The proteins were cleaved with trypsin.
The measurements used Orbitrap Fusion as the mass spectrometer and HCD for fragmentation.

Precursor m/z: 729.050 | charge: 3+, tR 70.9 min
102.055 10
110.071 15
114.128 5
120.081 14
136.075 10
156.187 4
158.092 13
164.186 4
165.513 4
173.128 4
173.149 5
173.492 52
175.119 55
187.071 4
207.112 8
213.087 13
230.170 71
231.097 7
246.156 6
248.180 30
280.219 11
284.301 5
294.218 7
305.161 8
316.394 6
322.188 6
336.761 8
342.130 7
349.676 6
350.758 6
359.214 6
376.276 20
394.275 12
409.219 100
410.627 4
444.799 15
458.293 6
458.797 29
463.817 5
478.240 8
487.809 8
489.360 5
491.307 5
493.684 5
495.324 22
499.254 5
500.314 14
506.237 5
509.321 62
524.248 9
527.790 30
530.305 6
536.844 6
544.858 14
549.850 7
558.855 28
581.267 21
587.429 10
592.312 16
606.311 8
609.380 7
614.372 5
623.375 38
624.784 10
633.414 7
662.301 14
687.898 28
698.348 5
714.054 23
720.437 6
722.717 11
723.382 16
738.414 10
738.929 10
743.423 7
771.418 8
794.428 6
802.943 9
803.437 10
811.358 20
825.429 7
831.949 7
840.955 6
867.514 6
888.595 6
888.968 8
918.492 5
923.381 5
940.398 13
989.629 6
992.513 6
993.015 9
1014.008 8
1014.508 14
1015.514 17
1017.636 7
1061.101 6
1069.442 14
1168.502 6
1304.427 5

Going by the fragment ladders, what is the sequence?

The neutral mass of the precursor (m/z 729.050, 3+) is 2184.128 Da.

y ladder from the C-terminus, baseline water + proton = 19.018:
y1 175.119: +156.101 = R
y2 322.188: +147.069 = F
y3 409.219: +87.031 = S
y4 524.248: +115.029 = tentatively D
y5 581.267: +57.019 = G
y7 811.358: +230.091 = possibly E + T, or M + V
y8 940.398: +129.040 = E
y9 1069.442: +129.044 = E
y10 1168.502: +99.060 = V
Gap from the last y ion to MH+: 1016.63 = residues left unassigned

b ladder, read from the N-terminal end, beginning with a proton (1.007):
b1 587.429: +586.422 = K(+229.16) with the terminal +229.16
b? 1017.636: +430.207 = residues left unassigned

These singly charged ions give only part of the sequence: [+229.1629]-K[+229.1629]<gap 430.207>VEE<gap 230.091>G<gap 115.029>SFR.

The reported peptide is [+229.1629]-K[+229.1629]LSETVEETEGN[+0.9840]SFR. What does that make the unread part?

430.207: LSET, 430.206 by calculation
230.091: TE, 230.090 by calculation
115.029: N[+0.9840], 115.027 by calculation
Whole peptide: calculated 2184.132 Da, measured 2184.128.

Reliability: near certain, 99%
Assignments: 409.22 y3, 230.17 tag ion, 509.32 b5^2, 175.12 y1, 623.38 b7^2, 458.80 b4^2, 687.90 b8^2, 558.86 b6^2, 581.27 y5, 811.36 y7, 723.38 precursor-17^3, 120.08 imm. F, 1069.44 y9, 500.31 b5-18^2, 940.40 y8, 213.09 int ET-18, 158.09 y1-17, 394.28 b3^2, 587.43 b1, 102.06 imm. E, 738.41 b9^2, 524.25 y4, 802.94 b10^2, 305.16 y2-17, 888.97 b12^2, 231.10 int ET, 294.22 b1^2, 1017.64 b5, 549.85 b6-18^2, 350.76 b2^2, 794.43 b10-17^2, 1168.50 y10, 322.19 y2, 614.37 b7-18^2, 506.24 y4-18, 923.38 y8-17, 187.07 int EG